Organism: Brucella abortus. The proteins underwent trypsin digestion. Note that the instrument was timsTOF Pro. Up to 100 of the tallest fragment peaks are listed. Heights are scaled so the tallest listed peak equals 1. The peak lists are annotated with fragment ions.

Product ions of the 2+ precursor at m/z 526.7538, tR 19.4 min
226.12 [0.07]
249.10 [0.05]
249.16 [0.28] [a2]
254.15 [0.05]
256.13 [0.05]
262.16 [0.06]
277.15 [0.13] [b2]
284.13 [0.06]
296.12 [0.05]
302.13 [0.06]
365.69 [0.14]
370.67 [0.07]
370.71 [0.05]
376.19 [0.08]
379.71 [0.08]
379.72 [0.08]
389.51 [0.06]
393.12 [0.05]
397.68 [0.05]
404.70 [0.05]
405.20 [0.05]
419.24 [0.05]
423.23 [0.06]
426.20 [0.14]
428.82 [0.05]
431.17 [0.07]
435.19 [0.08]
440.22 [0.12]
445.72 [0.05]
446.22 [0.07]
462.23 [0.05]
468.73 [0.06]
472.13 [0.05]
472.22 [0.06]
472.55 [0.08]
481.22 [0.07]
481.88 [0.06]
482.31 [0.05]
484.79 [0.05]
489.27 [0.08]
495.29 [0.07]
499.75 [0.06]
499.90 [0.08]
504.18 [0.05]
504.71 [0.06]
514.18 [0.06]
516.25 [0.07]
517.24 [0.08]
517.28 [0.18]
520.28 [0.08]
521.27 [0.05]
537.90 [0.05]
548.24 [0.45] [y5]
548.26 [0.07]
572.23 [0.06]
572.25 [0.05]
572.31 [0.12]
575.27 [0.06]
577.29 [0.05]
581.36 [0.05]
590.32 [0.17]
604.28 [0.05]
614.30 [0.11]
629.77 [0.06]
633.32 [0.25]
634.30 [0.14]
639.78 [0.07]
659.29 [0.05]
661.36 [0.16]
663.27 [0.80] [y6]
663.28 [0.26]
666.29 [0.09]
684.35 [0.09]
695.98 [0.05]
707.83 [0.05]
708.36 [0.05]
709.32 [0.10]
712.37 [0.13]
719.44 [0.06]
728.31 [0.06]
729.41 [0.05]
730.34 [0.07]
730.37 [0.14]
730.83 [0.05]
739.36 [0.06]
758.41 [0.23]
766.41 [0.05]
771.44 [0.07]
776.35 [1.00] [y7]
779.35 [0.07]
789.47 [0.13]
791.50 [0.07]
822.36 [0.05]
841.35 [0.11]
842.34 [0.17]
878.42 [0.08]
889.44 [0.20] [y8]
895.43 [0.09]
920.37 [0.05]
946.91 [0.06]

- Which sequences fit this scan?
  YLIDGNDSR (99%)

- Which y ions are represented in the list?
  y5, y6, y7 and y8.

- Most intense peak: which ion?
  That's y7 at m/z 776.35, in other words the last 7 residues (IDGNDSR), charge 1+.

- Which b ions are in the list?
  b2.

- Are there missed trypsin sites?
  No missed cleavages.